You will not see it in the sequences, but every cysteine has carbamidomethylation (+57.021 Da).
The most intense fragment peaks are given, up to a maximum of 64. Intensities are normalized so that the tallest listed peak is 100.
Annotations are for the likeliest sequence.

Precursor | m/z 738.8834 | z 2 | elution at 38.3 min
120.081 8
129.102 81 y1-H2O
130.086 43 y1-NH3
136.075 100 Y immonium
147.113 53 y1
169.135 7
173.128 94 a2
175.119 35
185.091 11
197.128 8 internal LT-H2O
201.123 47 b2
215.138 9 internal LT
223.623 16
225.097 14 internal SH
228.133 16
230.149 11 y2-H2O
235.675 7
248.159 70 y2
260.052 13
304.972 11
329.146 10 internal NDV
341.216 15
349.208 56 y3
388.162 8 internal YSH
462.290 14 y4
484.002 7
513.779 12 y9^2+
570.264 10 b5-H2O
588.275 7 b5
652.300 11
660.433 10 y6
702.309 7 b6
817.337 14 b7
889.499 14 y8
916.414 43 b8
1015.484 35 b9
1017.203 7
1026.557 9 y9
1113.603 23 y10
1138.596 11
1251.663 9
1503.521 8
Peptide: SLYSHNDVVLTTK (99%)
PTMs: none
Formula: C65H105N17O22
Mass error: -6.6 ppm
Protein match: DDB1- and CUL4-associated factor 10 (Dcaf10, A2AKB9)
Organism: Mus musculus
Measured neutral mass: 1475.752 Da
Residues the ladder does not order: S1-L2

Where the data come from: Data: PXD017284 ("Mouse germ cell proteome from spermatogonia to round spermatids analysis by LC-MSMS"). The sample analysed here came from Mus musculus. Recorded for this sample: material: male germ cells; fraction: fraction 3. The proteins were cleaved with trypsin. Recorded with HCD fragmentation (instrument: Q Exactive HF).